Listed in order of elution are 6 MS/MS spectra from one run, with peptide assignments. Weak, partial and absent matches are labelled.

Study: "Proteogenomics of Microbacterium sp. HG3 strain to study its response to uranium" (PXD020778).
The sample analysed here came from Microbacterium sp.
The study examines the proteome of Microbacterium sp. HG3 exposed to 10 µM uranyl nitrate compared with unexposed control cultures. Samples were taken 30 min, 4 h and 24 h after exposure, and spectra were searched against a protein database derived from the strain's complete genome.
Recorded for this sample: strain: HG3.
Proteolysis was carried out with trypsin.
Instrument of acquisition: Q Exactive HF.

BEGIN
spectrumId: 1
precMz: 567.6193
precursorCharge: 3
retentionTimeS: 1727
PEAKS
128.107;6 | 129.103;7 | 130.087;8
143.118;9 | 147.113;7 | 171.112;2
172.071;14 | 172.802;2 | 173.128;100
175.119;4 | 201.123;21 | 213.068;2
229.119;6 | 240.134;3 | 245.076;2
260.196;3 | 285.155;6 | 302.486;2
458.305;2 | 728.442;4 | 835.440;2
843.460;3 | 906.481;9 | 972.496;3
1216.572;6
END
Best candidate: SLNGIDEEN[Deamidated]NRPTLK
ID confidence: strong, 90%
Next best: SLNGIDEENN[Deamidated]RPTLK (very weak, 5%)
Explained intensity: 87%
Backbone bonds with an ion: 8 of 14
Fragment annotation (top candidate): 147.11 [y_1], 260.20 [y_2], 458.31 [y_4], 728.44 [y_6], 843.46 [y_7], 972.50 [y_8], 1216.57 [y_10], 201.12 [b_2], 129.10 [y_1-18], 130.09 [y_1-17], 173.13 [a_2], 143.12 [internal GI-28], 171.11 [internal GI], 172.07 [internal NG], 229.12 [internal ID], 245.08 [internal DE], 285.16 [internal LNG]

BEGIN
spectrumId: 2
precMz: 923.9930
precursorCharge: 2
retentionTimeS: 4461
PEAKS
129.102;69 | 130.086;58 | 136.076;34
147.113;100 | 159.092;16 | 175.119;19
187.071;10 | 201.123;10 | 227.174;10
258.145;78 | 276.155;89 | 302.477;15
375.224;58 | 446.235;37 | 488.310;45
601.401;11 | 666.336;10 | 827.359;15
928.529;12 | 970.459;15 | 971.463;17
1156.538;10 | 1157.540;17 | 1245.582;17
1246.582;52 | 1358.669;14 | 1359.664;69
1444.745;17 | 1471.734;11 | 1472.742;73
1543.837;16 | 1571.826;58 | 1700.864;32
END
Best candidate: TGEGNRPDAFSLLLVEK selected as M+1
ID confidence: strong, 90%
Next best: none close
Explained intensity: 71%
Backbone bonds with an ion: 6 of 16
Fragment annotation: 147.11 [y_1], 276.16 [y_2], 375.22 [y_3], 488.31 [y_4], 601.40 [y_5], 827.36 [b_8], 1245.58 [b_12], 1358.67 [b_13], 1471.73 [b_14], 129.10 [y_1-18], 130.09 [y_1-17], 258.15 [y_2-18], 187.07 [internal GE], 201.12 [internal SL], 227.17 [internal LL], 1246.58 [b_12+i], 1359.66 [b_13+i], 1472.74 [b_14+i]

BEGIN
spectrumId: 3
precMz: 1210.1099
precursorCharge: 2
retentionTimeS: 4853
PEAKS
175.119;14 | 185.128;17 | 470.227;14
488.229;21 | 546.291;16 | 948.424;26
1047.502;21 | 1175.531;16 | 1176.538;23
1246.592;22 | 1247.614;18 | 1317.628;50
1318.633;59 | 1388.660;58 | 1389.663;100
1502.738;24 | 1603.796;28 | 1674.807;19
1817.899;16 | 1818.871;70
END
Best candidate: IATSDLGSATIAAAQ[Deamidated]VSEADELER
ID confidence: weak, 55%
Next best: IATSDLGSATIAAAQVSEADELER selected as M+1 (very weak, 35%)
Fragment annotation (top candidate): 175.12 [y_1], 546.29 [y_4], 948.42 [y_8], 1047.50 [y_9], 1176.54 [y_10], 1318.63 [y_12], 1389.66 [y_13], 1502.74 [y_14], 1603.80 [y_15], 1674.81 [y_16], 1818.87 [y_18], 185.13 [b_2], 488.23 [b_5], 470.23 [b_5-18]

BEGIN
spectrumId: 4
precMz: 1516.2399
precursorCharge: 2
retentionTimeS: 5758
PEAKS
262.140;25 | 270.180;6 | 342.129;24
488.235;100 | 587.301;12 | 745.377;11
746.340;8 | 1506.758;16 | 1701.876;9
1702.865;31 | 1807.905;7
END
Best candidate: AVVEADPEDFAANPVGSGPYSLVSAVPEDK selected as M+1
ID confidence: weak, 60%
Next best: none of these (weak, 40%)
Fragment annotation: 262.14 [y_2], 488.24 [y_4], 587.30 [y_5], 745.38 [y_7], 1701.88 [y_17], 270.18 [b_3], 342.13 [internal DPE], 1702.87 [y_17+i]

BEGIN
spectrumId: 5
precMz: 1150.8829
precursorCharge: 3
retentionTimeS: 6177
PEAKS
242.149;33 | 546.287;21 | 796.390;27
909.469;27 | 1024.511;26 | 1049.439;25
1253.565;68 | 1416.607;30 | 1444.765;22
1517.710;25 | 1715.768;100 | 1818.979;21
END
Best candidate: INM[Oxidation]SNLC[Carbamidomethyl]SEILQVNTPTTYNDDLSYDNIGK selected as M+2
ID confidence: weak, 45%
Next best: none of these (weak, 55%)
Fragment annotation: 546.29 [y_5], 796.39 [y_7], 909.47 [y_8], 1024.51 [y_9], 1253.57 [y_11], 1416.61 [y_12], 1715.77 [y_15], 242.15 [internal LQ]

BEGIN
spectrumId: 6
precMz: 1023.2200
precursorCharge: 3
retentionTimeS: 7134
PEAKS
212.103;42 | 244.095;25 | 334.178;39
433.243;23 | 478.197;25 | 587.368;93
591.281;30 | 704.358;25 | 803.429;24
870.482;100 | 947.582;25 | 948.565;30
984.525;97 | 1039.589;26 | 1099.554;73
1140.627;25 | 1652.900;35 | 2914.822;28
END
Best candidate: LAADGYLVVAADRVPGLTALDNPADILWR selected as M+2
ID confidence: strong, 90%
Next best: none close
Explained intensity: 71%
Backbone bonds with an ion: 7 of 28
Fragment annotation: 587.37 [y_4], 870.48 [y_7], 984.53 [y_8], 1099.55 [y_9], 591.28 [b_6], 704.36 [b_7], 803.43 [b_8], 212.10 [internal NP], 334.18 [internal GYL], 433.24 [internal GYLV]